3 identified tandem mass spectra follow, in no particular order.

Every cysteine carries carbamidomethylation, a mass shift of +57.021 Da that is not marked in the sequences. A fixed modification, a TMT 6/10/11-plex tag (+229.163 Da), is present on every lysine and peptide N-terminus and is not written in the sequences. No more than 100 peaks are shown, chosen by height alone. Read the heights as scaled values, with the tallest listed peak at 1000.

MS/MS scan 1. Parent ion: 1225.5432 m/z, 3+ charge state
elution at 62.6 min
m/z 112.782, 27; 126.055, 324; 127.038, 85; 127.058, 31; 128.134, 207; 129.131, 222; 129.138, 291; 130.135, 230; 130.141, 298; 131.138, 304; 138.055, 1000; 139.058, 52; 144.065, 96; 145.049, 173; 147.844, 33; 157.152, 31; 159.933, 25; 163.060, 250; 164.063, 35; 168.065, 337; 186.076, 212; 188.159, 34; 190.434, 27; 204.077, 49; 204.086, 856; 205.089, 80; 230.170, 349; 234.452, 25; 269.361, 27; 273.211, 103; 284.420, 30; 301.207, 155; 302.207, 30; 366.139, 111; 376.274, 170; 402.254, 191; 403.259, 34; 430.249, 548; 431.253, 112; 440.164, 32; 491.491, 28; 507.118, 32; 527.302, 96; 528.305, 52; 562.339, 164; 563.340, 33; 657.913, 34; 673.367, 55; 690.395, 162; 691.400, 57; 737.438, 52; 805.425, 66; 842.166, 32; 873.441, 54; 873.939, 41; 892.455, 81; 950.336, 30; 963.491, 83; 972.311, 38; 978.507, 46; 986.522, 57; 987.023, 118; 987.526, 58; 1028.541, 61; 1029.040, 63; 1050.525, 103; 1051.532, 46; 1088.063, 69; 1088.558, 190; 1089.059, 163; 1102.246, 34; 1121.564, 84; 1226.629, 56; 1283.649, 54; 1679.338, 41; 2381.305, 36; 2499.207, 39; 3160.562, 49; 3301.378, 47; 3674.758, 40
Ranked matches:
1. AEPPLN(+1702.58)ASASDQGEK 0.90
Theoretical neutral mass: 3673.6128 Da; Error: -1.4 ppm
Fragment annotation: 138.055 (HexNAc fragment) | 204.086 (HexNAc) | 430.249 (b2+) | 230.170 (tag ion) | 168.065 (HexNAc-2H2O) | 131.138 (reporter ion) | 130.141 (reporter ion) | 129.138 (reporter ion) | 130.135 (reporter ion) | 129.131 (reporter ion) | 186.076 (HexNAc-H2O) | 128.134 (reporter ion) | 402.254 (a2+) | 376.274 (y1+) | 562.339 (y3+) | 690.395 (y4+) | 301.207 (b1+) | 987.023 (Y0++ 13C) | 431.253 (b2+ 13C) | 366.139 (HexHexNAc) | 273.211 (a1+) | 1050.525 (y8+) | 527.302 (b3+) | 144.065 (HexNAc fragment) | 1121.564 (y9+) | 963.491 (y7+) | 892.455 (y6+) | 205.089 (HexNAc 13C) | 1088.063 (Y1++) | 805.425 (y5+) | 987.526 (Y0++ 13C2) | 691.400 (y4+ 13C) | 986.522 (Y0++) | 673.367 (y4-NH3+) | 528.305 (b3+ 13C) | 139.058 (HexNAc fragment 13C) | 737.438 (b5+) | 1051.532 (y8+ 13C) | 403.259 (a2+ 13C) | 563.340 (y3+ 13C) | 302.207 (b1+ 13C)

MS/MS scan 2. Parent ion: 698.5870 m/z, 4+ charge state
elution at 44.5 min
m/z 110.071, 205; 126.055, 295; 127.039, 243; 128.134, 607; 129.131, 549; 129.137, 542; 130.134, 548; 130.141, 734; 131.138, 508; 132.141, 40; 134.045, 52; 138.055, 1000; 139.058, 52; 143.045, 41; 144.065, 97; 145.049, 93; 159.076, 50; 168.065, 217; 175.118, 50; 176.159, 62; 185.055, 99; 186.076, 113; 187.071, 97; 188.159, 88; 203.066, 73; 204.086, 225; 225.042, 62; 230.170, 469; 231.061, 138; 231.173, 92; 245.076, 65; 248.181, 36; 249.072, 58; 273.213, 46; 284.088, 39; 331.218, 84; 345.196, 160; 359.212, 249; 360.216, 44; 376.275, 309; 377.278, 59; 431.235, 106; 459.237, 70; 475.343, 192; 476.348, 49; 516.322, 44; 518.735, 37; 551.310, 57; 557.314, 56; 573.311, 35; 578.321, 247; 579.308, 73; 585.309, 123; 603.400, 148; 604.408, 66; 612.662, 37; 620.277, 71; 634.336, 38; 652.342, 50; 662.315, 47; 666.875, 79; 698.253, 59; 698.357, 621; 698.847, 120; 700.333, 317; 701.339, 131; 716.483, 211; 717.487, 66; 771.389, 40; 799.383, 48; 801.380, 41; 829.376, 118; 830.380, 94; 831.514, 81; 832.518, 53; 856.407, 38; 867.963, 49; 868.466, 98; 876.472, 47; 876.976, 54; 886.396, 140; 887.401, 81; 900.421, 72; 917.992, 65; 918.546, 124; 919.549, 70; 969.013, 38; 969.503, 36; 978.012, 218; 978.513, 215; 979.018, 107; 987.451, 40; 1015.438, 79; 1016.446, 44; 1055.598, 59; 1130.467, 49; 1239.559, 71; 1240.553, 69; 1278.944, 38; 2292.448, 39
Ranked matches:
1. DNHTHSDIQVK with an N-glycan of about 1038 Da, composition not settled, taking the precursor as the M+1 isotope peak 0.90
Fragment annotation: 138.055 (HexNAc fragment) | 130.141 (reporter ion) | 128.134 (reporter ion) | 129.131 (reporter ion) | 130.134 (reporter ion) | 129.137 (reporter ion) | 131.138 (reporter ion) | 230.170 (tag ion) | 376.275 (y1+) | 204.086 (HexNAc) | 978.012 (Y1++) | 168.065 (HexNAc-2H2O) | 978.513 (Y1++ 13C) | 716.483 (y4+) | 110.071 (imm H) | 475.343 (y2+) | 345.196 (b1+) | 603.400 (y3+) | 918.546 (y6+) | 186.076 (HexNAc-H2O) | 979.018 (Y1++ 13C2) | 185.055 (internal SD-H2O) | 144.065 (HexNAc fragment) | 231.173 (tag ion 13C) | 831.514 (y5+) | 203.066 (internal SD) | 919.549 (y6+ 13C) | 459.237 (b2+) | 717.487 (y4+ 13C) | 604.408 (y3+ 13C) | 1055.598 (y7+) | 377.278 (y1+ 13C) | 876.976 (Y0++ 13C) | 832.518 (y5+ 13C) | 139.058 (HexNAc fragment 13C) | 652.342 (Y1+++) | 476.348 (y2+ 13C) | 876.472 (Y0++) | 132.141 (reporter ion 13C) | 518.735 (b7++)

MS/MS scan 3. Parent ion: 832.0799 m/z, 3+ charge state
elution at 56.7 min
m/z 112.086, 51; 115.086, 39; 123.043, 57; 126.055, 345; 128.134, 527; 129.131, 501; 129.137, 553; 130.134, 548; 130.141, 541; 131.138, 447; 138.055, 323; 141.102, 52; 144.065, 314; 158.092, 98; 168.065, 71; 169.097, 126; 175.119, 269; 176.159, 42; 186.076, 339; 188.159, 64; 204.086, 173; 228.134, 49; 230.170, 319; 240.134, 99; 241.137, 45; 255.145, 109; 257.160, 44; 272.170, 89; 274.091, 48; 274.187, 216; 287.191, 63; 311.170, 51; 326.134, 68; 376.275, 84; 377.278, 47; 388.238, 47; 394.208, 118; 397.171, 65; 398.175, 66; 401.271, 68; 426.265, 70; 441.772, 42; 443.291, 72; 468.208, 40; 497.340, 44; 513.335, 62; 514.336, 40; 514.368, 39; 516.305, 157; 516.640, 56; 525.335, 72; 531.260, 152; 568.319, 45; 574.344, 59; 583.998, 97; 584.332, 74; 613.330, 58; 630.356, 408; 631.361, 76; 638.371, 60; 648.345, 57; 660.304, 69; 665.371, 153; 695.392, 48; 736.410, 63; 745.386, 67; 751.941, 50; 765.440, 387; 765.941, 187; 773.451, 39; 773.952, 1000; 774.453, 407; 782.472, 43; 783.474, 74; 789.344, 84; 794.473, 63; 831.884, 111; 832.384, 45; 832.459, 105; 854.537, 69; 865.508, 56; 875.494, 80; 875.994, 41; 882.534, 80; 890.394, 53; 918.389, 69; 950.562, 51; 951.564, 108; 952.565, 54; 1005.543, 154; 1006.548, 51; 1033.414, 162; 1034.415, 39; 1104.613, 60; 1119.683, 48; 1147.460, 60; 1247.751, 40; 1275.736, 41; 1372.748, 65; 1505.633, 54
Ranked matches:
1. GRVPT(+947.32)AAPPAQPR 0.90
Theoretical neutral mass: 2493.2173 Da; Error: +0.2 ppm
Fragment annotation: 773.952 (Y0++) | 129.137 (reporter ion) | 130.134 (reporter ion) | 130.141 (reporter ion) | 128.134 (reporter ion) | 129.131 (reporter ion) | 131.138 (reporter ion) | 774.453 (Y0++ 13C) | 186.076 (HexNAc-H2O) | 138.055 (HexNAc fragment) | 230.170 (tag ion) | 144.065 (HexNAc fragment) | 175.119 (y1+) | 204.086 (HexNAc) | 516.305 (Y0+++) | 1005.543 (y10+) | 665.371 (y6+) | 169.097 (internal AP) | 394.208 (internal PPAQ) | 255.145 (y2-NH3+) | 240.134 (internal AAP) | 158.092 (y1-NH3+) | 583.998 (Y1+++) | 272.170 (y2+) | 882.534 (b7+) | 875.494 (Y1++) | 584.332 (Y1+++ 13C) | 525.335 (b3-NH3+) | 443.291 (b2+) | 168.065 (HexNAc-2H2O) | 426.265 (b2-NH3+) | 854.537 (a7+) | 794.473 (b6-NH3+) | 736.410 (y7+) | 287.191 (b1+) | 1104.613 (y11+) | 638.371 (b11++) | 574.344 (b10++) | 648.345 (y6-NH3+) | 865.508 (b7-NH3+) | 516.640 (Y0+++ 13C) | 141.102 (internal AP-CO) | 1006.548 (y10+ 13C) | 112.086 (imm R-NH3) | 274.091 (NeuAc-H2O) | 568.319 (y5+) | 441.772 (b7++) | 875.994 (Y1++ 13C) | 1275.736 (b11+) | 514.368 (a3+)

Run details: The sample was taken from Homo sapiens. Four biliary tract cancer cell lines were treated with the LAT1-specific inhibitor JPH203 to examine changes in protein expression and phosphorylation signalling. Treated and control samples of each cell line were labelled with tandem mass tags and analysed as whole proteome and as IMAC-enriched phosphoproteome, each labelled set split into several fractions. Recorded for this sample: strain: KKU-213; material: biliary tract cancer cells; extract: whole proteome. The proteins had been digested by trypsin. Instrument | Q Exactive.